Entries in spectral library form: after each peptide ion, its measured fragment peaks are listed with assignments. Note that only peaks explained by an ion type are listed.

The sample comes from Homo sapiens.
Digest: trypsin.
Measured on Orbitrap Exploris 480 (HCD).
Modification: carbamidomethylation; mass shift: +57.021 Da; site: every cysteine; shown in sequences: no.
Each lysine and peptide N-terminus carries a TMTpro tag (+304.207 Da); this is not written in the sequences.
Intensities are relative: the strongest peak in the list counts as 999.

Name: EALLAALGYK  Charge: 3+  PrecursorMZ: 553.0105
136.076; 160 imm. Y
157.133; 58 AL-CO internal
171.113; 14 LG internal
185.128; 51 AL internal
242.150; 16 ALG internal
305.214; 67 tag ion
307.696; 22 y2^2
434.257; 73 b1
451.320; 345 y1
477.298; 23 a2
505.294; 297 b2
590.383; 58 a3
600.367; 12 b3-H2O
614.383; 151 y2
618.378; 999 b3
671.405; 379 y3
703.467; 20 a4
731.462; 501 b4
774.505; 12 a5
784.489; 35 y4
802.499; 262 b5
873.536; 153 b6
Confidence: very high

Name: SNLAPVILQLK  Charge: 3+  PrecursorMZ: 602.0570
305.214; 144 tag ion
310.212; 90 PVI internal
451.320; 524 y1
506.290; 287 b2
564.404; 348 y2
591.378; 127 a3
619.373; 435 b3
675.435; 106 y3-NH3
690.411; 999 b4
692.462; 142 y3
805.546; 94 y4
886.532; 272 b6
Confidence: very high

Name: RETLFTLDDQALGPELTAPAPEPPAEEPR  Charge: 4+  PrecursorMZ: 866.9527
141.102; 149 AP-CO internal
155.082; 208 GP internal
169.097; 174 AP internal
175.119; 91 y1
199.108; 281 PE-CO internal
227.103; 601 PE internal
272.172; 392 y2
284.124; 224 GPE internal
340.187; 110 PEL internal
349.677; 110 y6^2
395.193; 95 PAPE internal
398.203; 492 y7^2
511.251; 67 y9^2
524.235; 94 PPAEE internal
526.807; 79 b6^2
583.349; 90 b7^2
640.863; 287 b8^2
698.382; 469 b9^2
762.405; 815 b10^2
778.373; 84 y7-NH3
789.417; 90 b11-NH3^2
795.400; 768 y7
797.924; 999 b11^2
854.466; 315 b12^2
882.977; 338 b13^2
996.025; 130 b15^2
1021.496; 404 y9
1189.585; 866 y11
1280.718; 69 b8
1395.746; 107 b9
Confidence: very high

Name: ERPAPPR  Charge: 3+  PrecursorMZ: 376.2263
112.087; 135 imm. R-NH3
158.092; 126 y1-NH3
175.119; 402 y1
305.215; 999 tag ion
352.198; 70 y3-NH3
369.225; 98 y3
379.728; 76 b4^2
537.315; 177 y5
Confidence: high

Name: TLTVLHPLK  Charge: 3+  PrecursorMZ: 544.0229
110.071; 999 imm. H
235.118; 37 HP internal
251.150; 26 LH internal
305.214; 65 tag ion
331.232; 41 y3^2
406.262; 88 b1
451.320; 322 y1
519.345; 98 b2
564.404; 168 y2
602.383; 119 b3-H2O
620.393; 322 b3
661.456; 355 y3
691.467; 69 a4
701.451; 114 b4-H2O
719.462; 366 b4
804.550; 26 a5
832.545; 193 b5
Confidence: very high

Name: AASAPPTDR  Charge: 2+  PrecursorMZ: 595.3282
112.087; 82 imm. R-NH3
158.092; 107 y1-NH3
175.119; 999 y1
305.215; 145 tag ion
348.257; 106 a1
376.252; 127 b1
411.188; 155 PPTD internal
447.290; 83 b2
534.321; 192 b3
568.273; 408 y5-NH3
585.299; 261 y5
587.348; 82 b4-H2O
605.358; 321 b4
656.334; 82 y6
743.371; 60 y7
814.407; 149 y8
Confidence: very high